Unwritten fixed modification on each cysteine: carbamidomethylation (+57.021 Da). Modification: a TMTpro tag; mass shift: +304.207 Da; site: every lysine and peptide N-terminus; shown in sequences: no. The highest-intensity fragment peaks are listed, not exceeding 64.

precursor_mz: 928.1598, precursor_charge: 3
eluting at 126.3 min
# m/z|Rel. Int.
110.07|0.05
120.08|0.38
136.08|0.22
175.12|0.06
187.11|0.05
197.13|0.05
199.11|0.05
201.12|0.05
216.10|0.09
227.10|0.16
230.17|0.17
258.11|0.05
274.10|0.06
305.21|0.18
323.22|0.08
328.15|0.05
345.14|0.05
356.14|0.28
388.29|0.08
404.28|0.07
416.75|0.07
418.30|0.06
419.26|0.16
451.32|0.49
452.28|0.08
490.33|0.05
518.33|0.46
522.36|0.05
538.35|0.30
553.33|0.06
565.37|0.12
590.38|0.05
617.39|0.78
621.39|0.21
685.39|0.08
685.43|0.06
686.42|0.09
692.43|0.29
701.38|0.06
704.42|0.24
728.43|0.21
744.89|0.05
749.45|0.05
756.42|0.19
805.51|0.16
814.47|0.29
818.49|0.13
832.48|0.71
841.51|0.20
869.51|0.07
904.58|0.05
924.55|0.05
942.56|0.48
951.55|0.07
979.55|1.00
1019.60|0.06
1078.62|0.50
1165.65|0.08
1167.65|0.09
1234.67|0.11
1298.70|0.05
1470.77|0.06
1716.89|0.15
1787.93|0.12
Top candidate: NVVSQFVSSMSASADVLAM[Oxidation]SK
Chance of being right: 99%
Other possibilities: none found
Modified residues: oxidation on M19 | Theoretical neutral mass: 2781.4538 Da | Share of listed intensity explained: 67% | Cleavages seen: 14 of 20 | Protein's organism: Mus musculus | Observed mass: 2781.458 Da
Assignments: 120.08 imm F | 187.11 internal VS | 216.10 internal SQ | 274.10 internal SAD | 305.21 tag ion | 345.14 internal ASAD | 419.26 b1 | 451.32 y1 | 490.33 a2 | 518.33 b2 | 538.35 y2 | 617.39 b3 | 621.39 y3-CH4SO | 685.39 y3 | 686.42 b4-H2O | 692.43 y4-CH4SO | 704.42 b4 | 756.42 y4 | 805.51 y5-CH4SO | 814.47 b5-H2O | 832.48 b5 | 869.51 y5 | 904.58 y6-CH4SO | 951.55 y6-NH3 | 979.55 b6 | 1019.60 y7-CH4SO | 1078.62 b7 | 1165.65 b8 | 1234.67 b9-H2O | 1470.77 b11

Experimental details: Sample species: Mus musculus. Sample conditions: material: chondrocytes; extract: total protein (unenriched); fraction: 10. The proteins underwent trypsin digestion. Measurements were performed with Orbitrap Fusion Lumos as the instrument.